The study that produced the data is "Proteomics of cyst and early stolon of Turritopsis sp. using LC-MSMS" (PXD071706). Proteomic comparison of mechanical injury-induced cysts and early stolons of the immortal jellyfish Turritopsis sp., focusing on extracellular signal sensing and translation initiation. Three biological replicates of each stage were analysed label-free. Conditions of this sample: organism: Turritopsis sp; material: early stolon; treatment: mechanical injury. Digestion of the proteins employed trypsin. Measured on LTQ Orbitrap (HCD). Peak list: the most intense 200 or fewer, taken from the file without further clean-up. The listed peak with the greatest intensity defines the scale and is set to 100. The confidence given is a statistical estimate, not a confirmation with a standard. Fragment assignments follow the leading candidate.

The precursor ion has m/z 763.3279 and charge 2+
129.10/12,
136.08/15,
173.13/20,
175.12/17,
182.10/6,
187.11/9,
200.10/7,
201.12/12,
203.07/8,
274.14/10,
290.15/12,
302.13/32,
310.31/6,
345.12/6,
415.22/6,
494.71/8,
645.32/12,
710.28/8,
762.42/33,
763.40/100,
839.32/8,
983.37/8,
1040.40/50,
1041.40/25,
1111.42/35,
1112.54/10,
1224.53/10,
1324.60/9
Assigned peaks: y1 (175.12) | b2 (203.07) | a3 (274.14) | y2 (290.15) | b3 (302.13) | b4 (415.22) | y6 (710.28) | y7 (839.32) | y9 (983.37) | y10 (1040.40) | y10 iso1 (1041.40) | y12 (1224.53)
Call: SDVLAGGSEMSSDDR
Confidence: 0.99
Other contenders: none in contention
Molecular formula: C58H96N18O28S
Calculated mass: 1524.6362 Da
Precursor mass error: +3.3 ppm
Observed mass: 1524.641 Da
Residues whose order the peaks leave open: S1-D2, G7-S8, M10-D13